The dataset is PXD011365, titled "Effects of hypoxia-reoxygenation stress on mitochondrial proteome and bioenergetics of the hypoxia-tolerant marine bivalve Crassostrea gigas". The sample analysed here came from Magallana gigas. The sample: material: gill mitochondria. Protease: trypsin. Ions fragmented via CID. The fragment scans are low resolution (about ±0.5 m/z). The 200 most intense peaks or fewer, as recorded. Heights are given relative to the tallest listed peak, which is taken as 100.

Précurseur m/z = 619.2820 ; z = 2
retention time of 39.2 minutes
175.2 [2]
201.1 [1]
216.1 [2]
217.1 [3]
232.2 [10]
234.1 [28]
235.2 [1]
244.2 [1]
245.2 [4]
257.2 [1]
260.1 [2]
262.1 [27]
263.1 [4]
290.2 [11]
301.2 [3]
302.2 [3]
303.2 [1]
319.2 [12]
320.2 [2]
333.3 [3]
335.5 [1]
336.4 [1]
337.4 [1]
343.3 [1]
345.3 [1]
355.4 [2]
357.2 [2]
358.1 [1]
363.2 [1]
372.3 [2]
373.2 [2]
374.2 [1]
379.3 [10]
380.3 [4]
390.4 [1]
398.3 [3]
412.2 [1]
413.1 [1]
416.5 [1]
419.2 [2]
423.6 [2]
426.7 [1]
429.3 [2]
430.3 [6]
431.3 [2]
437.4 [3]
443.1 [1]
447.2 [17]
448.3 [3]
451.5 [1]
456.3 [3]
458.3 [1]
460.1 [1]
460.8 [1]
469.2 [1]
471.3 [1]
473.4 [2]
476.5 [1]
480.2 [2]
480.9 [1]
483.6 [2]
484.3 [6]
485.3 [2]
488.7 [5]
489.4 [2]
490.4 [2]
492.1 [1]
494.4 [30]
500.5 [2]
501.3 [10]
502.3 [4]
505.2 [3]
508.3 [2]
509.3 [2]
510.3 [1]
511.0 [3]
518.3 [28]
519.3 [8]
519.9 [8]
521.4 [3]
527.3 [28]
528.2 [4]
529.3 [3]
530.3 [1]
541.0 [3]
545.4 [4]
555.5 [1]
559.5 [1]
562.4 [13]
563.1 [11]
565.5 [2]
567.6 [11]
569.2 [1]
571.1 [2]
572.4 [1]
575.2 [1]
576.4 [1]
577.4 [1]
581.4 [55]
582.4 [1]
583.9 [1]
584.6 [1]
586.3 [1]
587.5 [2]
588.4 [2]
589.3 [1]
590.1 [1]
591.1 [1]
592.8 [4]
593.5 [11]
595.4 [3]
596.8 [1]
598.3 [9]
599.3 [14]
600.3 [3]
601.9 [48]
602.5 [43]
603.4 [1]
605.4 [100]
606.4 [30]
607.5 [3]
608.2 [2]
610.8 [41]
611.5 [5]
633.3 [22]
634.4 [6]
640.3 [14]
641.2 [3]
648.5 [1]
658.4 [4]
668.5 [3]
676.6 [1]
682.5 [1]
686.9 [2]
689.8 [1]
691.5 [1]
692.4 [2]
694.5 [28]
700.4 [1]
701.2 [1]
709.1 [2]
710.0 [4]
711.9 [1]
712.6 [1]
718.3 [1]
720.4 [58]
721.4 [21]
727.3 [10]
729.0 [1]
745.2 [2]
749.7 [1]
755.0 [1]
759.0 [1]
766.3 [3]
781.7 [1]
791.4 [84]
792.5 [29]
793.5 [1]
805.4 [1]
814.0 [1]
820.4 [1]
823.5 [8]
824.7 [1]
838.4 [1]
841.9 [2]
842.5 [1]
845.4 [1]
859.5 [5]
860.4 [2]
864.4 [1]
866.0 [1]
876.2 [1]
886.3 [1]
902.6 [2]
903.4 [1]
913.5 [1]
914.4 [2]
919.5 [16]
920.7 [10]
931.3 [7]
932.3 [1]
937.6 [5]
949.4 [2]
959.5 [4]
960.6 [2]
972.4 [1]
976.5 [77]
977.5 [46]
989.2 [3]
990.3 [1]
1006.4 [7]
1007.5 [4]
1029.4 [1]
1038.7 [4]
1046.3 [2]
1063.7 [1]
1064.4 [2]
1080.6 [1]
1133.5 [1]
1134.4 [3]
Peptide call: NFGQADPEFGR
Match confidence: secure
Mods: none; Theoretical neutral mass: 1236.5523 Da; Precursor error: -2.3 ppm; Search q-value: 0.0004; Stretches of unproven order: P7-E8, G10-R11
Explained peaks: 232.2 (y2), 379.3 (y3), 605.4 (y5), 720.4 (y6), 791.4 (y7), 919.5 (y8), 976.5 (y9), 562.4 (y10^2+), 262.1 (b2), 319.2 (b3), 447.2 (b4), 518.3 (b5), 633.3 (b6), 859.5 (b8), 1006.4 (b9), 959.5 (y9-NH3), 301.2 (b3-H2O), 302.2 (b3-NH3), 429.3 (b4-H2O), 430.3 (b4-NH3), 501.3 (b5-NH3), 234.1 (a2), 610.8 (prec-H2O^2+), 431.3 (b4-NH3 isotope), 448.3 (b4 isotope), 502.3 (b5-NH3 isotope), 519.3 (b5 isotope), 606.4 (y5 isotope), 634.4 (b6 isotope), 721.4 (y6 isotope), 792.5 (y7 isotope), 860.4 (b8 isotope), 920.7 (y8 isotope), 960.6 (y9-NH3 isotope), 977.5 (y9 isotope), 1007.5 (b9 isotope)